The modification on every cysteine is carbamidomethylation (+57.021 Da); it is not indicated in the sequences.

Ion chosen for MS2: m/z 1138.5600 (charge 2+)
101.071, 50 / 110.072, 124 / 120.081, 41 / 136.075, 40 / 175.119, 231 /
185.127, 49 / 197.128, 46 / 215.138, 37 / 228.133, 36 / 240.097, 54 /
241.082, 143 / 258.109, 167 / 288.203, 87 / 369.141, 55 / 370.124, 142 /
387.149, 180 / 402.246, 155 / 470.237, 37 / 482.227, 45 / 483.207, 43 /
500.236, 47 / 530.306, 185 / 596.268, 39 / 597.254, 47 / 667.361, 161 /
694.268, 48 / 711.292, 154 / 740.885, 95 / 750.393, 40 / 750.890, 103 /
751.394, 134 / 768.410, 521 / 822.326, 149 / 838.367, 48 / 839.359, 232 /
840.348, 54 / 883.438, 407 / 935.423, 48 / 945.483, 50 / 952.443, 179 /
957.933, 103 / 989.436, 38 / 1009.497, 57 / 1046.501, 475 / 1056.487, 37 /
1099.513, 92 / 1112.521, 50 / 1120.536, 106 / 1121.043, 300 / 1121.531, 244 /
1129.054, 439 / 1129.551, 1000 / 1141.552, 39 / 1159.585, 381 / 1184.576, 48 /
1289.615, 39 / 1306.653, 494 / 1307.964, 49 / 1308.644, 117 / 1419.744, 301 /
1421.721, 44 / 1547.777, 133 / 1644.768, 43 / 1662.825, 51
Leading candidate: QEELNN[+0.9840]QLFLYDTHQNLR
Confidence: 80%
Other contenders: QEELNNQLFLYDTHQNLR picked at isotope +1 - 10%; QEELNNQ[+0.9840]LFLYDTHQNLR - 10%
Source protein: 1-phosphatidylinositol 4,5-bisphosphate phosphodiesterase gamma-2 (PLCG2, P16885); Position in protein: 1207-1224; Taxon: Homo sapiens; Measured neutral mass: 2275.105 Da
Assigned peaks (best match): 175.119 is y1; 288.203 is y2; 402.246 is y3; 530.306 is y4; 667.361 is y5; 768.410 is y6; 883.438 is y7; 1046.501 is y8; 1159.585 is y9; 1306.653 is y10; 1419.744 is y11; 1662.825 is y13; 945.483 is y15++; 258.109 is b2; 387.149 is b3; 500.236 is b4; 240.097 is b2-H2O; 241.082 is b2-NH3; 369.141 is b3-H2O; 370.124 is b3-NH3; 482.227 is b4-H2O; 483.207 is b4-NH3; 596.268 is b5-H2O; 597.254 is b5-NH3; 711.292 is b6-H2O; 839.359 is b7-H2O; 952.443 is b8-H2O; 1099.513 is b9-H2O; 101.071 is a1; 1129.551 is precursor-H2O++; 228.133 is internal-LN; 110.072 is immonium H; 120.081 is immonium F; 136.075 is immonium Y

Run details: Source species: Homo sapiens. The sample: material: formalin-fixed paraffin-embedded tumor tissue; clinical group: diffuse large B-cell lymphoma; mixed: patient tumor and super-SILAC cell line standard; extract: tryptic peptides, strong anion exchange fractionation. Digested with trypsin. The experiment used HCD for fragmentation.